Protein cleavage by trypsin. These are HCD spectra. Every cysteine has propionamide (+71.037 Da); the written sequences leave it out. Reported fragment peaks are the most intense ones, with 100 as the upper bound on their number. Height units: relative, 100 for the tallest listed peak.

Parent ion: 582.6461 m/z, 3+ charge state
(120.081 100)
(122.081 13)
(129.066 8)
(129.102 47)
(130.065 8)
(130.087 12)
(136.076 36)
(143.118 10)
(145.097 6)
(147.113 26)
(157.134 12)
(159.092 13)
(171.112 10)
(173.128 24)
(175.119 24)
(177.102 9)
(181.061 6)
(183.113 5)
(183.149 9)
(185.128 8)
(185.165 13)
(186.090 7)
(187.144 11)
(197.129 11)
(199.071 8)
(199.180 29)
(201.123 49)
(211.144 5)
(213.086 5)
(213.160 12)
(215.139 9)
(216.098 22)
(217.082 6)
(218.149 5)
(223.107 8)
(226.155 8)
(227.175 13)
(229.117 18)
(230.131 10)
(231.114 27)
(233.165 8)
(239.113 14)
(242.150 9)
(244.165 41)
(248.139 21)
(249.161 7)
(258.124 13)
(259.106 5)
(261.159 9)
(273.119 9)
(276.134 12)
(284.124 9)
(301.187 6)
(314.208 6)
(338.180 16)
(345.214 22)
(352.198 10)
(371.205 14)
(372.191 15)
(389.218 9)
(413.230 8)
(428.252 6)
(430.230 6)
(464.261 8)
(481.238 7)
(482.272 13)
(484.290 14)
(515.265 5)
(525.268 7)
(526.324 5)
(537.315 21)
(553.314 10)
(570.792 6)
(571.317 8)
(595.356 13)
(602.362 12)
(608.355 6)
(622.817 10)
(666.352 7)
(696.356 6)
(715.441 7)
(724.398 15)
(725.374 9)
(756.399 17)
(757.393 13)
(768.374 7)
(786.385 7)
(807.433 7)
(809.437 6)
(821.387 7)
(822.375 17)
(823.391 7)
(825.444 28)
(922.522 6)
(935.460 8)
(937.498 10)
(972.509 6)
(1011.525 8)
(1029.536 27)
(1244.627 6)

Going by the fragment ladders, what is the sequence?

The precursor at m/z 582.6461, charge 3+, has a neutral mass of 1744.916 Da.

y-ion series, C-terminus onward, starting at 19.018 (water plus a proton):
y1 147.113: +128.095 = K
y2 244.165: +97.052 = P
y3 345.214: +101.049 = T
y4 482.272: +137.058 = H
y5 595.356: +113.084 = L/I
y6 724.398: +129.042 = E
y7 825.444: +101.046 = T
y8 972.509: +147.065 = F
y9 1029.536: +57.027 = G
y11 1244.627: +215.091 = tentatively N + T, or Q + S, order unknown
What remains between the final y ion and the whole peptide (MH+)? 501.30 = a stretch of undetermined residues

b series read N-terminus first; origin at a proton (1.007):
b2 276.134: +275.127 = tentatively F + Q, or K + M(+15.99), order unknown
b3 389.218: +113.084 = L/I

Given the precursor mass, the b ion at 389.218 and the y ion at 1244.627 break bonds that are 113.09 apart: L/I

Reading, N- to C-terminus: (275.127 Da)LL(215.091 Da)GFTELHTPK (unresolved stretches are given as masses). L stands for leucine or isoleucine, which have the same mass.

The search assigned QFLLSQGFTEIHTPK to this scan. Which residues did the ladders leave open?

275.127 = QF (calculated 275.127)
215.091 = SQ (calculated 215.091)
Calculated mass 1744.915 Da; observed 1744.916 Da.

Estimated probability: 99%
Peak identities: immonium F (120.081); y1-H2O (129.102); y1-NH3 (130.087); y1 (147.113); y2-H2O (226.155); y2 (244.165); a2 (248.139); b2-H2O (258.124); b2-NH3 (259.106); int(SQG) (273.119); b2 (276.134); int(LLS) (314.208); y3 (345.214); int(IHT) (352.198); b3-H2O (371.205); b3-NH3 (372.191); b3 (389.218); y7 2+ (413.230); y4-H2O (464.261); int(TEIH) (481.238); y4 (482.272); b4-H2O (484.290); y10-NH3 2+ (570.792); y5 (595.356); y11 2+ (622.817); y6 (724.398); b7-H2O (756.399); b7-NH3 (757.393); y7-H2O (807.433); y14 2+ (809.437); y7 (825.444); y8 (972.509); y9-H2O (1011.525); y9 (1029.536); y11 (1244.627)